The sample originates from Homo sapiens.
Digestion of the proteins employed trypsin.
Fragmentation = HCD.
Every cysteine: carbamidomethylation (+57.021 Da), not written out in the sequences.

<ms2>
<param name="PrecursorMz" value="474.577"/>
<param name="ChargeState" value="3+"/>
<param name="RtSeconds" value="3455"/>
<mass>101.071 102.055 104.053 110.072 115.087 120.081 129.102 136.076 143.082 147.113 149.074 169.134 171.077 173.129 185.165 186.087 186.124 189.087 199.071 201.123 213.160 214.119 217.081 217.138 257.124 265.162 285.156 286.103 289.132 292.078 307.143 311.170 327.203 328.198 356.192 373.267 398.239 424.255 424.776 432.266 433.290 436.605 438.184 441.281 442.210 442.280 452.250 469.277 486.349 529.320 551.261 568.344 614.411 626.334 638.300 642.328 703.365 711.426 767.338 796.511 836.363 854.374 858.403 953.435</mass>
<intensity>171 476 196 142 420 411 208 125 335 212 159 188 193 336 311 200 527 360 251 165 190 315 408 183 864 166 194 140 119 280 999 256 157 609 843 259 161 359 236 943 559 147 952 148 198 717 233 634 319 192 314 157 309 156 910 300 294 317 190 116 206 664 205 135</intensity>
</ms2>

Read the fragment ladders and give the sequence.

Taking the precursor at m/z 474.577 with its charge of 3+, we get a neutral mass of 1420.709 Da.

y series (read from the C-terminus; start 19.018, water plus a proton):
y1 147.113: +128.095 = K
y2 307.143: +160.030 = C(+57.02)
y3 438.184: +131.041 = M
y5 638.300: +200.116 = a mass that would fit L/I + S, or T + V
y6 767.338: +129.038 = E
y7 854.374: +87.036 = S
y8 953.435: +99.061 = V
From: last y ion; to: whole peptide (MH+); difference: 468.28 = an open gap

Start at 1.007 (a proton) and follow the b series from the N-terminus:
b2 143.082: +142.075 = a gap consistent with A + A
b3 257.124: +114.042 = N
b4 356.192: +99.068 = V
b5 469.277: +113.085 = L/I
b6 568.344: +99.067 = V

Result: [142.075 Da]NVLVSE[200.116 Da]MCK, incomplete where a mass is shown. Mass does not tell L from I, so L stands for either.

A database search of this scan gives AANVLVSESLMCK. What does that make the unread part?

AA weighs 142.074, for the gap of 142.075.
SL weighs 200.116, for the gap of 200.116.
The peptide's calculated mass is 1420.705 Da.

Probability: 0.99
Fragment assignments: 307.143 (y2), 438.184 (y3), 638.300 (y5), 257.124 (b3), 356.192 (b4), 854.374 (y7), 469.277 (b5), 328.198 (a4), 102.055 (Imm-E), 115.087 (a2), 143.082 (b2), 452.250 (b5-NH3), 147.113 (y1), 129.102 (y1-H2O), 836.363 (y7-H2O), 104.053 (Imm-M), 285.156 (int(ANV)), 767.338 (y6), 398.239 (int(ANVL)), 327.203 (int(NVL)), 568.344 (b6), 441.281 (a5), 953.435 (y8), 289.132 (y2-H2O)